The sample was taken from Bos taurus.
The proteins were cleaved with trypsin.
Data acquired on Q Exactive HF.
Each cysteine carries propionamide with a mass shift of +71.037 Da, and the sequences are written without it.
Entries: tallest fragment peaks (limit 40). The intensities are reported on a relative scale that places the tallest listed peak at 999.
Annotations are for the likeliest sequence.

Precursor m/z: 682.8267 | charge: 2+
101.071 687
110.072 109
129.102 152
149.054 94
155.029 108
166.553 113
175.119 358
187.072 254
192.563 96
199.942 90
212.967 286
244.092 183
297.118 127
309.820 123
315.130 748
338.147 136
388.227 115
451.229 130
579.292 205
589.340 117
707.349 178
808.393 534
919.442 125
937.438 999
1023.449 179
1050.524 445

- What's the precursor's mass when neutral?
  First m/z − 1.00728, then × 2: 1363.639 Da.

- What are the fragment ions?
  y1 175.119, y2 338.147, y3 451.229, y4 579.292, y5 707.349, y6 808.393, y7 937.438, y8 1050.524, b2 187.072, b3 315.130, b3-H2O 297.118, internal-DQ 244.092, immonium Q 101.071

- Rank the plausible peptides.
  ADQIETQQLM(diox)R 0.90

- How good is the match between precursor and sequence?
  Referenced to the computed m/z of 682.8274, the error is -1.0 ppm.

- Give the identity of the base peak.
  Assignment for m/z 937.438: y7, i.e. the last 7 residues (ETQQLMR), charge 1+.